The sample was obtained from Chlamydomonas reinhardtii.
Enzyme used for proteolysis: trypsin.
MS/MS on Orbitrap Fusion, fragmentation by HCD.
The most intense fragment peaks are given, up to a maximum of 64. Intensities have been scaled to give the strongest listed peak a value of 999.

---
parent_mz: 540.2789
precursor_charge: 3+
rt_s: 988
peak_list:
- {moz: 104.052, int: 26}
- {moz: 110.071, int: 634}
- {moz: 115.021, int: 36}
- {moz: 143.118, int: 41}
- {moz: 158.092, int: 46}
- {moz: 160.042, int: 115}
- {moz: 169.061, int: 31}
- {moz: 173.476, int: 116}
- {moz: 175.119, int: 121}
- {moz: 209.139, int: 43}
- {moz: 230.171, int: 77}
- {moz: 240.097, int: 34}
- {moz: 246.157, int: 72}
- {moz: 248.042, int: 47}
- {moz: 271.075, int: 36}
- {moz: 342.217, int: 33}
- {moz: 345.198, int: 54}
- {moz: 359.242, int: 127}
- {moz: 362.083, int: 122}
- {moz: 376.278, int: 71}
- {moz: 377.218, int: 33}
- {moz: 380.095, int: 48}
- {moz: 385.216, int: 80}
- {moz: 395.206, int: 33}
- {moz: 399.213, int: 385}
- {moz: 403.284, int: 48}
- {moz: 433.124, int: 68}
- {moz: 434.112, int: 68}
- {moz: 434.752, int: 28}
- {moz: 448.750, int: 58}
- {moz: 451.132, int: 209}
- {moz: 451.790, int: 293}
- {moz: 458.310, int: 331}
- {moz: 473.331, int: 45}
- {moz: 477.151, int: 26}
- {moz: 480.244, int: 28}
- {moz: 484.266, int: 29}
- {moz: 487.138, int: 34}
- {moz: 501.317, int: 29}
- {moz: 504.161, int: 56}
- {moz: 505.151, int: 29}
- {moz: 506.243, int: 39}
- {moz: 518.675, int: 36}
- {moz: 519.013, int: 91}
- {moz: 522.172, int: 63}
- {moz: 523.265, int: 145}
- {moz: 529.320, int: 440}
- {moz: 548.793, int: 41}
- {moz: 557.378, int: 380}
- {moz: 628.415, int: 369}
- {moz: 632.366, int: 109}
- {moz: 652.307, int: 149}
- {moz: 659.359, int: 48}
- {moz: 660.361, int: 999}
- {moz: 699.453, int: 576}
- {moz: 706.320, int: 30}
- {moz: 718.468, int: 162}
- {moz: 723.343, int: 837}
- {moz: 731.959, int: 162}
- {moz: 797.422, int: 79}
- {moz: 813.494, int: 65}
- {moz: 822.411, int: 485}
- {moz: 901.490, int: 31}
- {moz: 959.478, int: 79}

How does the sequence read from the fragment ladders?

Given a precursor m/z of 540.2789 and a charge of 3+, the neutral mass equals 1617.815 Da.

y series | from C-terminus | start H2O + H+ (19.018):
y1 175.119: +156.101 = R
y3 395.206: +220.087 = a gap consistent with G + Y
y4 523.265: +128.059 = Q
y5 652.307: +129.042 = E
y6 723.343: +71.036 = A
y7 822.411: +99.068 = V
y8 959.478: +137.067 = H
Final y -> MH+: 659.34 = a stretch that the mass alone does not identify

For the b series, read from the N-terminus and start from a proton (1.007):
b1 345.198: +344.191 = D with the terminal +229.16
b3 529.320: +184.122 = a gap consistent with A + L/I
b4 660.361: +131.041 = M
b5 797.422: +137.061 = H

Partial sequence: [TMT6plex]-D<gap 184.122>MHVAEQ<gap 220.087>R.

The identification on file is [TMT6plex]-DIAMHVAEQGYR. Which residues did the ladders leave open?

184.122: IA, 184.121 by calculation
220.087: GY, 220.085 by calculation
The whole peptide comes to 1617.814 Da, against 1617.815 measured.

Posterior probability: 99%
Fragment annotation:
y1: 175.12
y3: 395.21
y4: 523.27
y5: 652.31
y6: 723.34
y7: 822.41
y8: 959.48
y8²⁺: 480.24
b1: 345.20
b3: 529.32
b4: 660.36
b5: 797.42
b5²⁺: 399.21
b6²⁺: 448.75
b7²⁺: 484.27
b8²⁺: 548.79
y1-NH3: 158.09
y4-NH3: 506.24
y6-NH3: 706.32
a3: 501.32
a4: 632.37
Imm-M: 104.05
Imm-H: 110.07
cleaved tag: 230.17